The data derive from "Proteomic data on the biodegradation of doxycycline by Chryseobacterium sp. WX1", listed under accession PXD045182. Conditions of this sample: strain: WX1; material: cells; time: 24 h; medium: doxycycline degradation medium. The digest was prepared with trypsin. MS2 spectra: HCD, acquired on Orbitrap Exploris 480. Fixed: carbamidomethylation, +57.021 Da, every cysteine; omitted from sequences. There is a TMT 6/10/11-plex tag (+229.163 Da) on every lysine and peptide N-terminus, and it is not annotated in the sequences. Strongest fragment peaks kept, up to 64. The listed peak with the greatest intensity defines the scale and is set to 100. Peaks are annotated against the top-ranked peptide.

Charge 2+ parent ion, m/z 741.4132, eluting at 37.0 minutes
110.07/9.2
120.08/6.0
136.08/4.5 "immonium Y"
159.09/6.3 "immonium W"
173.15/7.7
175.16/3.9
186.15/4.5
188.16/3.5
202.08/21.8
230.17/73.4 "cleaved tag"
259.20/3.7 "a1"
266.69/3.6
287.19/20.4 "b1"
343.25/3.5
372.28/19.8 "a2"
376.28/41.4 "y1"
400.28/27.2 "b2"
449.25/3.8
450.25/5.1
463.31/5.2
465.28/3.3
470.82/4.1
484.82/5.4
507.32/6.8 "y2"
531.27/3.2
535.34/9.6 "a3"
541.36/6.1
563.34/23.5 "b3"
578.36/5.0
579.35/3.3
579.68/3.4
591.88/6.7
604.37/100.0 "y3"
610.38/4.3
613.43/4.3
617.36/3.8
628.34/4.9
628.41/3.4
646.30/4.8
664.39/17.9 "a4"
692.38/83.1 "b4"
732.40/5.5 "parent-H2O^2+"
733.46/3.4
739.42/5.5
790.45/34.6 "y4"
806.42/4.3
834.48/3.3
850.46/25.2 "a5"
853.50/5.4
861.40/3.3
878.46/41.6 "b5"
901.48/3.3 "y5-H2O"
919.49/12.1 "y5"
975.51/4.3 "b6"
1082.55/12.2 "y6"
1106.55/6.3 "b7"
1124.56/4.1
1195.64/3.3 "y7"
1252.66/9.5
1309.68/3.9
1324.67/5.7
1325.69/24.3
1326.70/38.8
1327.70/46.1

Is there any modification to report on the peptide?
No modifications to list.

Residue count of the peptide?
A total of 8 residues.

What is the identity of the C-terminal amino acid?
Lysine (K)

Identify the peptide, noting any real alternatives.
GLYEWPMK
Confidence: 99%
Could also be: none

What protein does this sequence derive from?
TonB-dependent receptor (EU348_15540, A0A411DU58, Chryseobacterium indologenes), residues 288 to 295.

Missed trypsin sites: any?
Missed sites: 0.